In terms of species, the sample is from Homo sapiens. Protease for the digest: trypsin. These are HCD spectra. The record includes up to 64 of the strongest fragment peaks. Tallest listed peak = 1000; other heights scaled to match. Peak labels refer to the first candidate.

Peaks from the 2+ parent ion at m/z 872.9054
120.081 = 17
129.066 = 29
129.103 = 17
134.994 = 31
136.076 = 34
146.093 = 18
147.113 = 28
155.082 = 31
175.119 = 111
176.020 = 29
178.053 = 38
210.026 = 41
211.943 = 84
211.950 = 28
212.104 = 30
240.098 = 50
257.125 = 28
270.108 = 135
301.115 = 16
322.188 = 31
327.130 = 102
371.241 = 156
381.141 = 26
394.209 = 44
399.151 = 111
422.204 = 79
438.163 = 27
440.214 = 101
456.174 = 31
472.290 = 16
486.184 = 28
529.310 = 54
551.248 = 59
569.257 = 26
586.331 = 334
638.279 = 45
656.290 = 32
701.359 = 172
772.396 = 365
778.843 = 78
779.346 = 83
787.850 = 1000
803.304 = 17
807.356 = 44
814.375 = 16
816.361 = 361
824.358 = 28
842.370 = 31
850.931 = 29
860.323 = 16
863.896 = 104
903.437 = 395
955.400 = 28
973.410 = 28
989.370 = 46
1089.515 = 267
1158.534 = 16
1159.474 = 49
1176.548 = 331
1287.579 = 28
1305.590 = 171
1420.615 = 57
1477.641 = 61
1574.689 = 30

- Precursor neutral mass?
  Subtract 1.00728 from the m/z and multiply the result by 2: 1743.796 Da.

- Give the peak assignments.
  155.082,GP internal
175.119,y1
212.104,GPG internal
270.108,PGD internal
301.115,ADGG internal
327.130,GPGD internal
371.241,y3
399.151,PGDE internal
422.204,b5-H2O
440.214,b5
472.290,y4
486.184,PGDES internal
529.310,y5
551.248,b6-H2O
569.257,b6
586.331,y6
638.279,b7-H2O
656.290,b7
701.359,y7
772.396,y8
778.843,y15-H2O²⁺
779.346,y15-H2O²⁺ 13C
787.850,y15²⁺
807.356,y16-H2O²⁺
814.375,a8
816.361,y16²⁺
824.358,b8-H2O
842.370,b8
863.896,p-H2O²⁺
903.437,y9
955.400,b9-H2O
973.410,b9
1089.515,y10
1158.534,y11-H2O
1159.474,b11
1176.548,y11
1287.579,y12-H2O
1305.590,y12
1420.615,y13
1477.641,y14
1574.689,y15

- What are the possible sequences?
  LGPGDESWMADGGTPVR
Confidence in the match: 99%

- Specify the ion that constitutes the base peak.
  The ion y15²⁺ accounts for m/z 787.850: the last 15 residues (PGDESWMADGGTPVR), charge 2+.